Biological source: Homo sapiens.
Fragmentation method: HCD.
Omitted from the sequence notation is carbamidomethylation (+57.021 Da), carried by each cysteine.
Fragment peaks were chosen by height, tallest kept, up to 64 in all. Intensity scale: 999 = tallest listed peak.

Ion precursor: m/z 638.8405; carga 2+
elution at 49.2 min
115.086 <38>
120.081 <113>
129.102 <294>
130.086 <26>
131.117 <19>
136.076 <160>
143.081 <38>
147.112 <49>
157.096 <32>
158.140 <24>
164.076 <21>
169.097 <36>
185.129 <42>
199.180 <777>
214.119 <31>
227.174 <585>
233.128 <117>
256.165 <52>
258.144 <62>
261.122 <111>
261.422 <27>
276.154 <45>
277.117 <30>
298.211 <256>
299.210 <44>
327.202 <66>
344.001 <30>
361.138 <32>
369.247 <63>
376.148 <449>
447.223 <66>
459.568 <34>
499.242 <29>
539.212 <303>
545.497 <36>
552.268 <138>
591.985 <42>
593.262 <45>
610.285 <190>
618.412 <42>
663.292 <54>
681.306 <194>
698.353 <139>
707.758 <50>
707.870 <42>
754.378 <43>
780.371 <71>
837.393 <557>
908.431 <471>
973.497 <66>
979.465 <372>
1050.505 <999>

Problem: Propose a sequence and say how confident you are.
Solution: LLAAAGVEFEEK [almost certain, 99%]

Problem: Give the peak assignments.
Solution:
115.086: int(AA-CO)
120.081: Imm-F
129.102: y1-H2O
130.086: y1-NH3
143.081: int(AA)
147.112: y1
157.096: int(GV)
185.129: int(LA)
199.180: a2
214.119: int(AAA)
227.174: b2
256.165: int(LAA)
258.144: y2-H2O
276.154: y2
277.117: int(EF)
298.211: b3
327.202: int(LAAA)
369.247: b4
552.268: y4
663.292: y5-H2O
681.306: y5
780.371: y6
837.393: y7
908.431: y8
979.465: y9
1050.505: y10

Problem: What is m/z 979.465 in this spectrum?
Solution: It is y9 at m/z 979.465: the last 9 residues (AAGVEFEEK), charge 1+.